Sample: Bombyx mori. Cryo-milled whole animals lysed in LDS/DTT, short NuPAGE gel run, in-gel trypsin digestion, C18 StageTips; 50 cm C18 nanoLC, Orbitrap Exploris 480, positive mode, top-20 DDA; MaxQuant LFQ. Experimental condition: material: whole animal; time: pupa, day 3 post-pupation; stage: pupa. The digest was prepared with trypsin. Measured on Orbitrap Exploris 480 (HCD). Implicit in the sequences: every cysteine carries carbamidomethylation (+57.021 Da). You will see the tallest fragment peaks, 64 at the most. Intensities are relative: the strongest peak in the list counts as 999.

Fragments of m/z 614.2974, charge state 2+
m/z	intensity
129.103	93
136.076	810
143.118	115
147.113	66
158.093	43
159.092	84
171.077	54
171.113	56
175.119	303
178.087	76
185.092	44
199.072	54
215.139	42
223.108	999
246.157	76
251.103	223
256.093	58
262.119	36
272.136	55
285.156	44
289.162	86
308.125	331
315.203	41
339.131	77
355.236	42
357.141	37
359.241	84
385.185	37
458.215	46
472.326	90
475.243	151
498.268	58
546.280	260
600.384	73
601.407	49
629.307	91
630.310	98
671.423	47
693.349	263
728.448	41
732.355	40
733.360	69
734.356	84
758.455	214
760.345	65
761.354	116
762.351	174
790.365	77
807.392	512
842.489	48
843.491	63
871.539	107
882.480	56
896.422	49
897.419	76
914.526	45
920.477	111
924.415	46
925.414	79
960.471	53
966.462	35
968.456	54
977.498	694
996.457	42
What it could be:
* SYGLNFAWNR, probability 99%
Mods: none
Chemical formula: C57H78N16O15
Calculated monoisotopic mass: 1226.5833 Da
Bond coverage: 8 of 9
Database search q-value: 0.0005
Taxon: Bombyx mori
Assigned peaks:
* 175.119 = y1
* 289.162 = y2
* 475.243 = y3
* 546.280 = y4
* 693.349 = y5
* 807.392 = y6
* 920.477 = y7
* 977.498 = y8
* 251.103 = b2
* 308.125 = b3
* 158.093 = y1-NH3
* 272.136 = y2-NH3
* 458.215 = y3-NH3
* 790.365 = y6-NH3
* 960.471 = y8-NH3
* 223.108 = a2
* 143.118 = int(GL-CO)
* 171.113 = int(GL)
* 262.119 = int(NF)
* 285.156 = int(GLN)
* 136.076 = Imm-Y
* 159.092 = Imm-W